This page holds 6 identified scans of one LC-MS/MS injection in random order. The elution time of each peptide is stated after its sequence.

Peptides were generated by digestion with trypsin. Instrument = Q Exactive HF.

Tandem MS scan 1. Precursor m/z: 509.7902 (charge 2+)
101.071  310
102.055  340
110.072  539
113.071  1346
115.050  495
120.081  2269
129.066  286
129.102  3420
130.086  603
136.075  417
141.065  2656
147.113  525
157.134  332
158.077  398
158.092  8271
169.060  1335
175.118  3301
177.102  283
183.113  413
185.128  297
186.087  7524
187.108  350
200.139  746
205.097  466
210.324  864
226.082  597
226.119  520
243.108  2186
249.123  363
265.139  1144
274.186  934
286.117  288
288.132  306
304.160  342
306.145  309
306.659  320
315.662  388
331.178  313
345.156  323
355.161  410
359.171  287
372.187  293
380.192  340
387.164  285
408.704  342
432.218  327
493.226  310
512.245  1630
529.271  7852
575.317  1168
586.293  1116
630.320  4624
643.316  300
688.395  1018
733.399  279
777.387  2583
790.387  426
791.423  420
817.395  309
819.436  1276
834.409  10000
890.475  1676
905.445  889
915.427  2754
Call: KAMITAEVR
Estimated probability: 99%
Lower-ranked matches: none in contention
Ion assignments: {"y(1)-17": 158.09, "y(1)": 175.12, "y(8)": 890.48, "y(7)": 819.44, "y(5)": 575.32, "y(6)": 688.40, "y(2)": 274.19, "b(2)": 200.14, "b(2)-17": 183.11, "immonium E": 102.06, "b(3)": 331.18}
Looks chimeric with: NAGFTPQER, charge 2, m/z 510.25; its peaks: b(2) 186.09, b(3) 243.11, y(2) 304.16, y(3) 432.22, y(4) 529.27, y(5) 630.32, y(6) 777.39, y(7) 834.41, y(8) 905.45
Elution time: 24.2 minutes

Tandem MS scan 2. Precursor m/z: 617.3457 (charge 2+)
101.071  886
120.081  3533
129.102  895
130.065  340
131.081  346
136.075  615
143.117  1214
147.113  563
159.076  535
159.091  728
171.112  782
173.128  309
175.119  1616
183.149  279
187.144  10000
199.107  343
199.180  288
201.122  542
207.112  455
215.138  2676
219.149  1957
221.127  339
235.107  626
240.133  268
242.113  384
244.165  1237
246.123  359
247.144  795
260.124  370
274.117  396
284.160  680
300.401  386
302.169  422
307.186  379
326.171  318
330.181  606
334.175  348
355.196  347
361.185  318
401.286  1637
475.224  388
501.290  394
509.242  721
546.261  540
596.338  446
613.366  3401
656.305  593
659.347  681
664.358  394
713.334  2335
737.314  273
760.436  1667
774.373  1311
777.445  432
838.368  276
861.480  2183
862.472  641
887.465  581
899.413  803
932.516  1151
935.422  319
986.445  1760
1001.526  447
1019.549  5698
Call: TLSATFPDILR
Estimated probability: 99%
Lower-ranked matches: none in contention
Ion assignments: {"a(2)": 187.14, "y(9)": 1019.55, "immonium F": 120.08, "y(5)": 613.37, "b(2)": 215.14, "y(7)": 861.48, "y(6)": 760.44, "y(3)": 401.29, "y(1)": 175.12, "y(8)": 932.52, "b(3)-18": 284.16, "LS internal": 201.12, "SA internal": 159.08, "y(5)-17": 596.34, "b(3)": 302.17, "SAT-18 internal": 242.11, "y(5)^2": 307.19, "SAT internal": 260.12, "b(4)-18": 355.20, "SA-28 internal": 131.08, "PDI internal": 326.17, "LS-28 internal": 173.13}
Looks chimeric with: VFSWGFGGYGR, charge 2, m/z 616.80; its peaks: b(2) 247.14, b(3) 334.18, y(5) 509.24, y(7) 713.33, y(8) 899.41, y(9) 986.45
Elution time: 50.8 minutes

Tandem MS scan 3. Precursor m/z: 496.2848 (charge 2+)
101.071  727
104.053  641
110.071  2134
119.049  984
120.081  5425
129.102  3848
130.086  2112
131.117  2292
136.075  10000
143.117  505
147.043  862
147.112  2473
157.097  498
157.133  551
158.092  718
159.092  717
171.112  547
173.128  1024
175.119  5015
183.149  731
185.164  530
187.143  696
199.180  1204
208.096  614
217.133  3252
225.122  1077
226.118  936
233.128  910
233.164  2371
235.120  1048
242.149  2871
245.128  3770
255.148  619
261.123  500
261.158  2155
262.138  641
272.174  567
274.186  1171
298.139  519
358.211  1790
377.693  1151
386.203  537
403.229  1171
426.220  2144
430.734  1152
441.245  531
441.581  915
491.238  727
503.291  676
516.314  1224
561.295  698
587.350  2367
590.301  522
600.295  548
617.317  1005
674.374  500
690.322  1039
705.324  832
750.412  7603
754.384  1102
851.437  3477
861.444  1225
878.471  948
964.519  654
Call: IQYAILDR
Estimated probability: 90%
Lower-ranked matches: none in contention
Ion assignments: {"immonium Y": 136.08, "y(6)": 750.41, "y(1)": 175.12, "b(2)": 242.15, "y(5)": 587.35, "y(7)-17": 861.44, "y(4)": 516.31, "y(3)": 403.23, "y(7)-18^2": 430.73, "b(2)-17": 225.12, "y(7)": 878.47, "immonium Q": 101.07, "y(1)-17": 158.09, "y(3)-17": 386.20}
Elution time: 39.1 minutes

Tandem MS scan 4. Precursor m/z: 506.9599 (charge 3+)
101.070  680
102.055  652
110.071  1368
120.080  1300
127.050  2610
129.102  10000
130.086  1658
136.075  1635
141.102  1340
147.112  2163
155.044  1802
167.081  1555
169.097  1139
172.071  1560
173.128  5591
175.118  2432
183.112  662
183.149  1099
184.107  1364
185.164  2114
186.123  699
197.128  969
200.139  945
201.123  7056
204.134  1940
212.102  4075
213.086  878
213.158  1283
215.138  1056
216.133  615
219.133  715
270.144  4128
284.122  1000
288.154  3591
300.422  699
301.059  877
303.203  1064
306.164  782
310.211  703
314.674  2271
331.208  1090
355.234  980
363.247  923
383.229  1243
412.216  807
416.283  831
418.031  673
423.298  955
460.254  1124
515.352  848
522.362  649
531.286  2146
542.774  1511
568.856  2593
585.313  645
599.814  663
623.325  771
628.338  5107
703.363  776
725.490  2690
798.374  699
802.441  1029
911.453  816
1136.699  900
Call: GNPNPDAKPIVLVGK
Estimated probability: 99%
Lower-ranked matches: none in contention
Ion assignments: {"y(1)-18": 129.10, "y(7)": 725.49, "y(11)^2": 568.86, "y(1)": 147.11, "y(2)": 204.13, "b(2)-17": 155.04, "y(1)-17": 130.09, "b(2)": 172.07, "y(3)": 303.20, "y(7)^2": 363.25, "y(11)": 1136.70, "y(5)": 515.35, "y(4)": 416.28, "y(2)-18": 186.12}
Elution time: 31.4 minutes

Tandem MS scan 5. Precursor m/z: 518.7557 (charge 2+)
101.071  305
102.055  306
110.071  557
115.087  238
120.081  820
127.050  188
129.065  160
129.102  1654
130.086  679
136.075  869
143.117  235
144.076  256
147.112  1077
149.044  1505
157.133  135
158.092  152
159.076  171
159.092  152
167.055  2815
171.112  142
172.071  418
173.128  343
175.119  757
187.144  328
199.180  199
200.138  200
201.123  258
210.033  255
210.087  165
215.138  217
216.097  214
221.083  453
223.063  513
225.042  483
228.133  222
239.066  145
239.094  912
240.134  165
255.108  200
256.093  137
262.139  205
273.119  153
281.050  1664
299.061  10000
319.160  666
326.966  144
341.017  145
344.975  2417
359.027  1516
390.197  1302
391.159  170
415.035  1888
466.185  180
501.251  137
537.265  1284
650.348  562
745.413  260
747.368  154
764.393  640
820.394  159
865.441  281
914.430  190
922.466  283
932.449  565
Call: NGTNLFAGDK
Estimated probability: 99%
Lower-ranked matches: none in contention
Ion assignments: {"y(1)-18": 129.10, "y(4)": 390.20, "y(5)": 537.27, "y(1)": 147.11, "immonium F": 120.08, "y(1)-17": 130.09, "y(3)": 319.16, "y(7)": 764.39, "y(6)": 650.35, "b(2)": 172.07, "y(9)": 922.47, "y(8)": 865.44, "a(2)": 144.08, "y(2)": 262.14, "b(3)-18": 255.11, "FAGD internal": 391.16, "y(7)-17": 747.37, "b(3)": 273.12, "b(3)-17": 256.09}
Elution time: 32.5 minutes

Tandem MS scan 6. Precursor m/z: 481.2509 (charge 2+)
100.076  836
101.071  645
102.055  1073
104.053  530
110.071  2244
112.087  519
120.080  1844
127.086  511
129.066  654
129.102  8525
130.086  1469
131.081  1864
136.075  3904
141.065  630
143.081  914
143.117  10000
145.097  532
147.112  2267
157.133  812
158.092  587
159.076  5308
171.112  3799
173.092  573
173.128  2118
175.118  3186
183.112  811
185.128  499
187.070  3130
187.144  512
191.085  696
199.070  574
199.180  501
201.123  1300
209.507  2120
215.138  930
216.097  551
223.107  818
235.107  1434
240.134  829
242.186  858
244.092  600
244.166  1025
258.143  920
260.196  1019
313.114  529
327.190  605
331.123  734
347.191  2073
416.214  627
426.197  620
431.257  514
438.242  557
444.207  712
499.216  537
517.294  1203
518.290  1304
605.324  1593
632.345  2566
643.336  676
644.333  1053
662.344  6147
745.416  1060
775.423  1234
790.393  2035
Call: DALGSSGNLK
Estimated probability: 99%
Lower-ranked matches: none in contention
Ion assignments: {"y(1)-18": 129.10, "y(7)": 662.34, "a(2)": 159.08, "b(2)": 187.07, "y(1)": 147.11, "y(6)": 605.32, "y(1)-17": 130.09, "y(5)": 518.29, "y(8)": 775.42, "y(7)-18": 644.33, "y(2)": 260.20, "LGS internal": 258.14, "y(2)-18": 242.19, "LGS-18 internal": 240.13, "b(5)": 444.21, "a(5)": 416.21, "b(5)-18": 426.20, "y(4)": 431.26}
Elution time: 26.2 minutes